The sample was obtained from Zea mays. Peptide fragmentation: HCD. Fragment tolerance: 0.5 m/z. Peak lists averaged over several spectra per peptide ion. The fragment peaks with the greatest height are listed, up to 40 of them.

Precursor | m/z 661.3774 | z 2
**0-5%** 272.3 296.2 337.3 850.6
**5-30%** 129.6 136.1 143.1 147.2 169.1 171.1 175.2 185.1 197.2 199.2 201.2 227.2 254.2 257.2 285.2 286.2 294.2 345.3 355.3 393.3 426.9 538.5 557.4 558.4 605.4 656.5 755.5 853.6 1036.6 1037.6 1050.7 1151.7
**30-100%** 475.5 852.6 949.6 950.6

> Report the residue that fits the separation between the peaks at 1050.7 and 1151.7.
Taking the difference yields 101.0, in agreement with threonine (T), residue mass 101.0.

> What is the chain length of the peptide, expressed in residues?
Number of residues: 13.

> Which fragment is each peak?
175.2 y1 +R, 345.3 y3 +LG, 557.4 y5 +PD, 656.5 y6 +V, 755.5 y7 +V, 852.6 y8 +P, 426.9 y8 2+, 949.6 y9 +P, 475.5 y9 2+, 1050.7 y10 +T, 1151.7 y11 +T, 171.1 b2 +AV, 272.3 b3 +T, 254.2 b3-H2O, 355.3 b4-H2O, 143.1 a2, 558.4 y5 13C, 853.6 y8 13C, 950.6 y9 13C

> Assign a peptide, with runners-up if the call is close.
AVTTPPVVPDLGR (0.99)

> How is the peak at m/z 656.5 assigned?
Peak at m/z 656.5, assigned y6: the last 6 residues (VPDLGR), charge 1+.

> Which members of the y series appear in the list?
y1, y3, y5, y6, y7, y8, y9, y10 and y11.

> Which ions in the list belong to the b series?
b2 and b3.